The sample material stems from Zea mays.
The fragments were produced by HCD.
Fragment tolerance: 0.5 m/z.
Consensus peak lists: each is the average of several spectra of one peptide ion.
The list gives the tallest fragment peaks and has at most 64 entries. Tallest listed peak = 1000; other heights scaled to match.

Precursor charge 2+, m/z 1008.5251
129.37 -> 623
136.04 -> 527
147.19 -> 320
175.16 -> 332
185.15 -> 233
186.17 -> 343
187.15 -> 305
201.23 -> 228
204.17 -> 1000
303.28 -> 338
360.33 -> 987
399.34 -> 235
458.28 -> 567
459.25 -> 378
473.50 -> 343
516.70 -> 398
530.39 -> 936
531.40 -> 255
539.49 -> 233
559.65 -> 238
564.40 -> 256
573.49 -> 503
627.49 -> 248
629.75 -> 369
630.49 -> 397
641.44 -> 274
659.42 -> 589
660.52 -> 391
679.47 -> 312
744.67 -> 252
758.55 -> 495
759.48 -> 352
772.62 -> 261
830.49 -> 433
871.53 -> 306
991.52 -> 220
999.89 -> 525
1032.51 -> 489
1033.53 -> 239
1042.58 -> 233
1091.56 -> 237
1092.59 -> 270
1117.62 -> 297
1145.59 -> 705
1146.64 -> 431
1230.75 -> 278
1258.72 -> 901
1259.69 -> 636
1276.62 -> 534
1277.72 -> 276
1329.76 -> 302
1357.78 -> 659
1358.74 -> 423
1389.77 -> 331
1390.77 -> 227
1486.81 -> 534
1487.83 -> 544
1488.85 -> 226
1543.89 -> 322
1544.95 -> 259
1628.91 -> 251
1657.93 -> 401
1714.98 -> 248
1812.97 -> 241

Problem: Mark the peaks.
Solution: 147.19 (y1+ +K); 204.17 (y2+ +G); 303.28 (y3+ +V); 360.33 (y4+ +G); 473.50 (y5+ +L); 530.39 (y6+ +G); 659.42 (y7+ +E); 758.55 (y8+ +V); 871.53 (y9+ +L); 458.28 (b4+); 830.49 (b8+); 1032.51 (b10+ +MA); 1145.59 (b11+ +L); 573.49 (b11++); 1258.72 (b12+ +L); 1357.78 (b13+ +V); 679.47 (b13++); 1486.81 (b14+ +E); 1543.89 (b15+ +G); 772.62 (b15++); 1812.97 (b18+ +LGV); 641.44 (y7-H2O+); 539.49 (b5-H2O+); 627.49 (b6-NH3+); 564.40 (b11-H2O++); 186.17 (a2+); 1117.62 (a11+); 1230.75 (a12+); 1628.91 (a16+); 999.89 (p-H2O++); 531.40 (y6+ M+1); 1033.53 (b10+ M+1); 1146.64 (b11+ M+1); 1259.69 (b12+ M+1); 1358.74 (b13+ M+1); 1487.83 (b14+ M+1); 1544.95 (b15+ M+1)

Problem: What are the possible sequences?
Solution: GREDVSGEMALLVEGLGVGK 99%

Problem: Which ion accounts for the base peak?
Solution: The peak at m/z 204.17 is the ion y2+, which here means the last 2 residues (GK), charge 1+.

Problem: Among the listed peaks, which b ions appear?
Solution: b4, b8, b10, b11, b12, b13, b14, b15 and b18.

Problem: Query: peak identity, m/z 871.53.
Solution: Peak at m/z 871.53, assigned y9+: the last 9 residues (LVEGLGVGK), charge 1+.

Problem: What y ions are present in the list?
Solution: y1, y2, y3, y4, y5, y6, y7, y8 and y9.